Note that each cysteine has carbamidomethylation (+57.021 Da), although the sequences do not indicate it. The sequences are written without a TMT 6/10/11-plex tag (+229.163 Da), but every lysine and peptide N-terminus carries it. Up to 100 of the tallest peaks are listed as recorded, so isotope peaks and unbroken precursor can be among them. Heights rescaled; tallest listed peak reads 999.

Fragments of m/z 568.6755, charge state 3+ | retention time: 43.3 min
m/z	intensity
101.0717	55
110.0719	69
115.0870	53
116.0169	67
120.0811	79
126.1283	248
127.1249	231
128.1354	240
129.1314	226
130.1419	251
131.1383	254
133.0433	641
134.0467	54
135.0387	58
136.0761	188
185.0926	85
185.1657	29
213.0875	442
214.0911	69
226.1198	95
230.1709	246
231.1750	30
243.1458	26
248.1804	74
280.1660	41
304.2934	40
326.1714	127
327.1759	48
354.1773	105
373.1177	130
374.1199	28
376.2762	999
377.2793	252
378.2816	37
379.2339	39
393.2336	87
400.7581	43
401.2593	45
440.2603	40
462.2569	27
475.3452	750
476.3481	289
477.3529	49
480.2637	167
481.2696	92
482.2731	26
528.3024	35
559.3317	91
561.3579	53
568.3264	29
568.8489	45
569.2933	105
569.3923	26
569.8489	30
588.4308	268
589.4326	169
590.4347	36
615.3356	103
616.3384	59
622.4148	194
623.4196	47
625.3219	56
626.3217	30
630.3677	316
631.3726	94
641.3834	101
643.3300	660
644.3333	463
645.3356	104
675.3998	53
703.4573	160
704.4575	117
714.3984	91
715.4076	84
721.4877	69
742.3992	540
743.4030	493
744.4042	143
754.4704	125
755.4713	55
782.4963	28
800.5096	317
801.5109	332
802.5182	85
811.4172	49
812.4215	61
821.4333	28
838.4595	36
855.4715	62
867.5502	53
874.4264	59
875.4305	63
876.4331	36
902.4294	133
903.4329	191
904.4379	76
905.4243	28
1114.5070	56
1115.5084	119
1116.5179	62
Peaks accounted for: 376.28 = y1; 475.35 = y2; 630.37 = b4; 476.35 = y2 isotope; 131.14 = tag reporter; 377.28 = y1 isotope; 130.14 = tag reporter; 126.13 = tag reporter; 230.17 = intact tag; 128.14 = tag reporter; 127.12 = tag reporter; 129.13 = tag reporter; 622.41 = y3; 354.18 = int PQQ; 631.37 = b4 isotope; 559.33 = b3; 120.08 = imm(F); 721.49 = y4; 855.47 = b6; 101.07 = imm(Q); 477.35 = y2 2nd isotope; 623.42 = y3 isotope; 378.28 = y1 2nd isotope; 838.46 = b6-NH3; 231.18 = intact tag isotope
First choice: DTIAPQQVFVK, 99%
Calculated mass: 1703.0024 Da; Precursor mass error: +1.4 ppm; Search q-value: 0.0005; Source protein: Protein associated with LIN7 2, MAGUK p55 family member (Pals2, B5DFE0); Protein positions: 237-247; Species: Rattus norvegicus; Stretches of unproven order: D1-I3, P5-Q6
Apparently also in the isolation window: YSYVCPDLVK/3 at m/z 567.98, with 480.26 = b2; 588.43 = y3; 643.33 = b3; 703.46 = y4; 742.40 = b4; 800.51 = y5; 902.43 = b5; 1114.51 = b7

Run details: Sample organism: Rattus norvegicus. Proteins were subjected to digestion with trypsin. Note that the data were acquired on Q Exactive HF with HCD fragmentation.